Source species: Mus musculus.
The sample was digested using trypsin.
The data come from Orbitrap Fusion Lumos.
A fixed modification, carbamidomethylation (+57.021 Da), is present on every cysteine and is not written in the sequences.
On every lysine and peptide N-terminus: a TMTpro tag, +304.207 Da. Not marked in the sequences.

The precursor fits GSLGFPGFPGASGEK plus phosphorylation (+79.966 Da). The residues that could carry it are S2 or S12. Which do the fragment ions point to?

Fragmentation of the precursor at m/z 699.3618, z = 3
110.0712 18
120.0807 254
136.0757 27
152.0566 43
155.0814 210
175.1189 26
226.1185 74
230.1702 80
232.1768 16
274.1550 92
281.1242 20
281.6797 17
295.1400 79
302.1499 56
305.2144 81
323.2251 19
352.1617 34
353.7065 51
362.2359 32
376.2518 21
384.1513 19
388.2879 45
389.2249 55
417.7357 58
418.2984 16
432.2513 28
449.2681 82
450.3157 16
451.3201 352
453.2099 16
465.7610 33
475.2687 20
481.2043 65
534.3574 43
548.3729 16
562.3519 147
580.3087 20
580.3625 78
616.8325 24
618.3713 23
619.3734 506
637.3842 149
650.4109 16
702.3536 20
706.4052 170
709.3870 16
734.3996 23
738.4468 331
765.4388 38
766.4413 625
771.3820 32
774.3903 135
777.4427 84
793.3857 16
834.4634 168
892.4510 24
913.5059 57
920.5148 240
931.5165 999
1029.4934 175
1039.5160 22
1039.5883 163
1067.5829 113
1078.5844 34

The peptide is GSLGFPGFPGAS(ph)GEK; the site is S12. Putting the modification on S12 matches b5 at 766.4413, b7 at 920.5148 and y7 at 1029.4934; putting it on S2 does not.

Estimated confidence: 99%
Explained peaks:
m/z 451.32: y1
m/z 580.36: y2
m/z 637.38: y3
m/z 1029.49: y7
m/z 362.24: b1
m/z 449.27: b2
m/z 562.35: b3
m/z 619.37: b4
m/z 766.44: b5
m/z 920.51: b7
m/z 1067.58: b8
m/z 281.68: y2-H2O++
m/z 706.41: y4-H3PO4
m/z 353.71: y4-H3PO4++
m/z 777.44: y5-H3PO4
m/z 389.22: y5-H3PO4++
m/z 834.46: y6-H3PO4
m/z 417.74: y6-H3PO4++
m/z 931.52: y7-H3PO4
m/z 1078.58: y8-H3PO4
m/z 616.83: y10-H3PO4++
m/z 534.36: a3
m/z 738.45: a5
m/z 1039.59: a8
m/z 155.08: internal-PG
m/z 226.12: internal-PGA
m/z 302.15: internal-GFP
m/z 120.08: imm F
m/z 305.21: cleaved tag